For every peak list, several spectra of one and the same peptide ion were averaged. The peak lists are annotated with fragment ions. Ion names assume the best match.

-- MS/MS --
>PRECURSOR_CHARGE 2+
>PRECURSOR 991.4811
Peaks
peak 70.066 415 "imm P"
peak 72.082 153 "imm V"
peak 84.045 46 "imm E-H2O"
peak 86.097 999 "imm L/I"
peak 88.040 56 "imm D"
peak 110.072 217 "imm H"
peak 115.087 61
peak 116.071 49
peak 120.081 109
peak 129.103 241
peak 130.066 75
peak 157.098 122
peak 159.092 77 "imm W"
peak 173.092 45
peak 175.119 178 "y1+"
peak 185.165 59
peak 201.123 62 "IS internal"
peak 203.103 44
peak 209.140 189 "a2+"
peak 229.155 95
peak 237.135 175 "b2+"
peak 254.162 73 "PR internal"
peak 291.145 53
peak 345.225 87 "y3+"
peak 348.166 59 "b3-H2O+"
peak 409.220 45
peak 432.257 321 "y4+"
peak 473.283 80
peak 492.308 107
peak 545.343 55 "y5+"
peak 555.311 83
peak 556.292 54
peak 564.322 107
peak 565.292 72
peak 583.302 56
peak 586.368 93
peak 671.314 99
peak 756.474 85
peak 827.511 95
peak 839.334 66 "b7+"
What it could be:
  HVEGWDDPRM(+15.99)PTISGLR: 0.75
  HVEGW(+15.99)DDPRMPTISGLR: 0.10
Positional isomers that this scan does not fully resolve.
Protein's organism: Escherichia coli

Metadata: Biological source: Escherichia coli. Fragment ions were generated by HCD.